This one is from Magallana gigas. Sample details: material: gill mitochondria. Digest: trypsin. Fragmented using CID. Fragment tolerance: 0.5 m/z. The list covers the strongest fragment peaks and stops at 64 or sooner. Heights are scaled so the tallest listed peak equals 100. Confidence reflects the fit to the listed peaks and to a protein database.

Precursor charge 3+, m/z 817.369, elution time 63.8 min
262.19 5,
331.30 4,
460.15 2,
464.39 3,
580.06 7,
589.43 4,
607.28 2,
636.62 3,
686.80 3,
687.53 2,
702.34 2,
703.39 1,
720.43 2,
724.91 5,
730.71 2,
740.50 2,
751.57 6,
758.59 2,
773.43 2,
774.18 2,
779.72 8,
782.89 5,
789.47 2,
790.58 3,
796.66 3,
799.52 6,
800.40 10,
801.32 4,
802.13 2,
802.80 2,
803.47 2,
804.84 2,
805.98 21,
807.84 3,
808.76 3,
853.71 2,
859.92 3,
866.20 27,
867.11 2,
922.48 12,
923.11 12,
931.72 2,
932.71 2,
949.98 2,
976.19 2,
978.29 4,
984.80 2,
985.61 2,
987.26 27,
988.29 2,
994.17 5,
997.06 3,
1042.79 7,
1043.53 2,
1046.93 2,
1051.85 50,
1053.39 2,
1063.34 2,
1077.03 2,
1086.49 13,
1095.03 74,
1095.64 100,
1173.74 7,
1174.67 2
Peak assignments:
* 262.19 = b2
* 464.39 = y4
* 607.28 = b5
* 686.80 = y11^2
* 720.43 = b6
* 751.57 = y12^2
* 866.20 = y14^2
* 922.48 = y15^2
* 987.26 = y16^2
* 994.17 = b16^2
* 1051.85 = y17^2
* 1095.03 = y18^2
Potential peptides:
* NFSEEINDETLRDM[+15.9949]FEPYGK - 99%
Modifications: oxidation on M14
Formula: C106H156N26O39S
Matched intensity: 43%
Cleavages seen: 8 of 19
Observed mass: 2449.085 Da
Residues the ladder does not order: N1-F2, N7-D8, T10-E16, P17-K20